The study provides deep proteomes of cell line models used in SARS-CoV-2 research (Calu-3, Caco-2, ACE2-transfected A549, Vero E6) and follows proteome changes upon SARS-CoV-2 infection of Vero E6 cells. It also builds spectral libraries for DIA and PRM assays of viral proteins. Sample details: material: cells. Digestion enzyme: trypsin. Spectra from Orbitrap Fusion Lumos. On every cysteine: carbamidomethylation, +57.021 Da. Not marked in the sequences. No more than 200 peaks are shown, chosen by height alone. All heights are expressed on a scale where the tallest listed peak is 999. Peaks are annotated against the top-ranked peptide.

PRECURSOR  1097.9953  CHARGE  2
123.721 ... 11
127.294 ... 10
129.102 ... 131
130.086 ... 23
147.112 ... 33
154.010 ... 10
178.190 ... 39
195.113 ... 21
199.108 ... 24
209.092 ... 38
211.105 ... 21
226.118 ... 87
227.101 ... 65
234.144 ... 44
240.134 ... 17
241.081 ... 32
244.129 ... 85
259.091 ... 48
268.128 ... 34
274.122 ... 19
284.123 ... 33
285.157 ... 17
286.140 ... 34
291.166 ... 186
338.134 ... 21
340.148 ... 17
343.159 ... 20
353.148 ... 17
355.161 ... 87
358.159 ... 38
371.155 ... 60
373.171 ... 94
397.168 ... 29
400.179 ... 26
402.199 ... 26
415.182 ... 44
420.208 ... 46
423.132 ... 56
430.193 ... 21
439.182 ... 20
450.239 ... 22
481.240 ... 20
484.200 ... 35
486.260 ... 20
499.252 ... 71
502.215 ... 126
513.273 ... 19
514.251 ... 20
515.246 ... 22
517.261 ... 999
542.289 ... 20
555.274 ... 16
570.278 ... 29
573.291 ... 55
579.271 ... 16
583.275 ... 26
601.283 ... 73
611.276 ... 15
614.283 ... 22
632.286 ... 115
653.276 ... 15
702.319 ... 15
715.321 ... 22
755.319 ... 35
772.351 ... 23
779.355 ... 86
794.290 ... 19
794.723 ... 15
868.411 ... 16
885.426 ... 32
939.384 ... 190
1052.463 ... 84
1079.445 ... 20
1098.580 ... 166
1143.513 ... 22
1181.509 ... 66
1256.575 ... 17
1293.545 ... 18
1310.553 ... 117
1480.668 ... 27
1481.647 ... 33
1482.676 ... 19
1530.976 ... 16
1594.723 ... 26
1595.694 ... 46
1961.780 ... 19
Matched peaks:
147.112	y1 +K
234.144	y2 +S
291.166	y3 +G
420.208	y4 +E
517.261	y5 +P
632.286	y6 +D
779.355	y7 +F
939.384	y8 +C
1052.463	y9 +I
1181.509	y10 +E
1310.553	y11 +E
1480.668	y13 +GI
1594.723	y14 +N
244.129	b2 +DK
373.171	b3 +E
502.215	b4 +E
601.283	b5 +V
715.321	b6 +N
772.351	b7 +G
885.426	b8 +I
1143.513	b10 +EE
129.102	y1-H2O
130.086	y1-NH3
402.199	y4-H2O
499.252	y5-H2O
614.283	y6-H2O
1293.545	y11-NH3
226.118	b2-H2O
227.101	b2-NH3
355.161	b3-H2O
484.200	b4-H2O
583.275	b5-H2O
755.319	b7-NH3
868.411	b8-NH3
573.291	a5
241.081	internal-EE-H2O
259.091	internal-EE
274.122	internal-IC
284.123	internal-PEG
285.157	internal-NGI
340.148	internal-EEV-H2O
343.159	internal-EVN
358.159	internal-EEV
371.155	internal-PEGS
400.179	internal-EVNG
423.132	internal-CFD
What it could be: {"DKEEVNGIEEICFDPEGSK": "99%"}
Modified residues: only the fixed ones | Backbone bonds with an ion: 17 of 18 | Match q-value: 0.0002 | Measured neutral mass: 2193.976 Da | Order taken from the database: D1-K2